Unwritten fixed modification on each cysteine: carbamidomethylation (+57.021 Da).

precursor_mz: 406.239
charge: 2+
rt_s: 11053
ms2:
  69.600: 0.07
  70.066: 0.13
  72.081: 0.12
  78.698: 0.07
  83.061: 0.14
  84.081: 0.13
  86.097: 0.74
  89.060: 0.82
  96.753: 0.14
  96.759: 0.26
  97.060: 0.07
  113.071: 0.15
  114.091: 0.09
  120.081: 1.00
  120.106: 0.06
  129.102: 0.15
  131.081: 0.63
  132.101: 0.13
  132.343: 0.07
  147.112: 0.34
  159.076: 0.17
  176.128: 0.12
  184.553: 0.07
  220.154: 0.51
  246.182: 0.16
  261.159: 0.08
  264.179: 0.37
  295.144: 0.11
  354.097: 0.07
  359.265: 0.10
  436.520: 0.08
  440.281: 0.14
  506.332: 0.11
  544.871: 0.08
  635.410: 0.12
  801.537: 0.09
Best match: ASFFLVK [98%]
Molecular formula: C41H62N8O9 | Theoretical neutral mass: 810.4640 Da | Explained intensity: 50% | Cleavages seen: 5 of 6 | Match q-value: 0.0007 | Observed mass: 810.463 Da | Stretches of unproven order: A1-S2
Fragment ions: Imm-V = 72.081; Imm-K-NH3 = 84.081; Imm-L/I = 86.097; Imm-F = 120.081; y1-H2O = 129.102; a2 = 131.081; y1 = 147.112; b2 = 159.076; y2 = 246.182; internal FL = 261.159; internal FF = 295.144; y3 = 359.265; y4 = 506.332

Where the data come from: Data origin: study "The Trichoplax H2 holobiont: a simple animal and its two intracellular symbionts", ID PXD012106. The sample analysed here came from Trichoplax sp. H2. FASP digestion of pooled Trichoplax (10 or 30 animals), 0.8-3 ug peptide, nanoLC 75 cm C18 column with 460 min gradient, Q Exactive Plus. Digestion enzyme: trypsin. The technique used to fragment the peptides was HCD.